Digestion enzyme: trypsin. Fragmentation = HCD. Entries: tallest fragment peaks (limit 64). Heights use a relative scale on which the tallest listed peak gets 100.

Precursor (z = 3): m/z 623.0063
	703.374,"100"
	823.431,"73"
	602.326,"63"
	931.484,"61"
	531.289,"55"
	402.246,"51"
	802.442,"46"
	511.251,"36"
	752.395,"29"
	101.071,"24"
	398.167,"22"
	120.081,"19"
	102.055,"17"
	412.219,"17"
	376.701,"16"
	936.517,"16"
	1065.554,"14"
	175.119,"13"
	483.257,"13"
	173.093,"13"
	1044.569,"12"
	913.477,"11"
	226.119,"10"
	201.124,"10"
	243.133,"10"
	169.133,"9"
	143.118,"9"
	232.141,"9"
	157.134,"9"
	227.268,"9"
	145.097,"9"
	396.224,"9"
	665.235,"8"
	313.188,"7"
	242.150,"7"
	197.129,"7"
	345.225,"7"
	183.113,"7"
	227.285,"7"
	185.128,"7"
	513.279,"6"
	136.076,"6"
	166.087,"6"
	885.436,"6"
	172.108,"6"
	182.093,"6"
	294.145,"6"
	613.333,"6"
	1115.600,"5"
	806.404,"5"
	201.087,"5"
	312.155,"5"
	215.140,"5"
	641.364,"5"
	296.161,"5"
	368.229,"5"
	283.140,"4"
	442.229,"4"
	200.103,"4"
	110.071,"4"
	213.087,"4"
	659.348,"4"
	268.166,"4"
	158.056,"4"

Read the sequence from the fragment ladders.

The neutral mass of the precursor (m/z 623.0063, 3+) is 1865.997 Da.

Here is the y series, read from the C-terminus and starting from water plus a proton (19.018):
y1 175.119: +156.101 = R
y2 232.141: +57.022 = G
y3 345.225: +113.084 = L/I
y4 402.246: +57.021 = G
y5 531.289: +129.043 = E
y6 602.326: +71.037 = A
y7 703.374: +101.048 = T
y8 802.442: +99.068 = V
y9 931.484: +129.042 = E
y10 1044.569: +113.085 = L/I
y11 1115.600: +71.031 = A
From the last y ion to the intact peptide (MH+): 751.40 = unidentified residues

b series | from N-terminus | start H+ (1.007):
b2 213.087: +212.080 = a gap that may be D + P (this step gives no order)
b4 398.167: +185.080 = a gap that may be A + N, or G + Q (this step gives no order)
b5 511.251: +113.084 = L/I
b7 752.395: +241.144 = a gap that may be L/I + Q (this step gives no order)
b8 823.431: +71.036 = A
b9 936.517: +113.086 = L/I
b10 1065.554: +129.037 = E

Combined: <212.080><185.080>L<241.144>ALEVTAEGLGR. These steps give only the mass of each gap. Each L may be isoleucine.

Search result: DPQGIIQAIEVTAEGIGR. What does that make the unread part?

212.080: DP, 212.080 by calculation
185.080: QG, 185.080 by calculation
241.144: IQ, 241.143 by calculation
The peptide's calculated mass is 1865.985 Da.

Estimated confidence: 99%
Fragment matches: 101.071 -> imm Q; 102.055 -> imm E; 145.097 -> int. TA-CO; 157.134 -> int. AI-CO; 172.108 -> int. QA-CO; 173.093 -> int. TA; 175.119 -> y1; 183.113 -> int. VT-H2O; 185.128 -> int. AI; 200.103 -> int. QA; 201.087 -> int. AE; 201.124 -> int. VT; 213.087 -> b2; 215.140 -> int. IE-CO; 226.119 -> int. PQ; 232.141 -> y2; 242.150 -> int. IQ; 243.133 -> int. IE; 283.140 -> int. PQG; 313.188 -> int. IQA; 345.225 -> y3; 396.224 -> int. PQGI; 398.167 -> b4; 402.246 -> y4; 442.229 -> int. QAIE; 483.257 -> a5; 511.251 -> b5; 513.279 -> y5-H2O; 531.289 -> y5; 602.326 -> y6; 613.333 -> y12-H2O 2+; 703.374 -> y7; 752.395 -> b7; 802.442 -> y8; 806.404 -> b8-NH3; 823.431 -> b8; 913.477 -> y9-H2O; 931.484 -> y9; 936.517 -> b9; 1044.569 -> y10; 1065.554 -> b10; 1115.600 -> y11